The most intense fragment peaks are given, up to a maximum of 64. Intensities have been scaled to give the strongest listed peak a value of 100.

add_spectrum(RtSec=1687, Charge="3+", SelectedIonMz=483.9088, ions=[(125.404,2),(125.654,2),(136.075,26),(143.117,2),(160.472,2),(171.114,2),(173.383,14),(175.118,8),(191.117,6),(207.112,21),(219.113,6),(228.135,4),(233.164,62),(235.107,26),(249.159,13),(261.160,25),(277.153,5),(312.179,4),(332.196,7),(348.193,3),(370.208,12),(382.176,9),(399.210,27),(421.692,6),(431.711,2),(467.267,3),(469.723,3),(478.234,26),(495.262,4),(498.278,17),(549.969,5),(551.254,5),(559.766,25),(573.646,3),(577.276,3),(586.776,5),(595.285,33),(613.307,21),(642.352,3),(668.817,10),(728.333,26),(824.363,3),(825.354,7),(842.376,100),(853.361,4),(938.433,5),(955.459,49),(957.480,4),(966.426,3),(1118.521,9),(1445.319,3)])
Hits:
1) LFAYINDDVSHR, probability 99%
Molecular formula: C65H96N18O20
Calculated mass: 1448.7048 Da
Bond coverage: 11 of 11
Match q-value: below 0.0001
Protein's organism: Ferrimicrobium acidiphilum
Precursor neutral mass: 1448.705 Da
Order taken from the database: none
Ions assigned: Imm-Y at 136.075, y1 at 175.118, internal FA-CO at 191.117, internal AY-CO at 207.112, internal FA at 219.113, internal IN at 228.135, a2 at 233.164, internal AY at 235.107, internal YI-CO at 249.159, b2 at 261.160, internal YI at 277.153, y2 at 312.179, b3 at 332.196, internal AYI at 348.193, internal FAY at 382.176, y3 at 399.210, y7^2+ at 421.692, a4 at 467.267, y8-NH3^2+ at 469.723, y8^2+ at 478.234, b4 at 495.262, y4 at 498.278, y9-NH3^2+ at 551.254, y9^2+ at 559.766, y10-NH3^2+ at 586.776, y10^2+ at 595.285, y5 at 613.307, y11^2+ at 668.817, y6 at 728.333, y7-H2O at 824.363, y7-NH3 at 825.354, y7 at 842.376, y8-NH3 at 938.433, y8 at 955.459, y9 at 1118.521

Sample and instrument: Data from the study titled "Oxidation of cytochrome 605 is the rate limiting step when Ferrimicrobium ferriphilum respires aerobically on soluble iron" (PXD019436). This sample is of Ferrimicrobium acidiphilum DSM 19497 origin. The sample: strain: DSM 19497; material: cells. Proteins were digested with trypsin. Acquired on Orbitrap Fusion with HCD.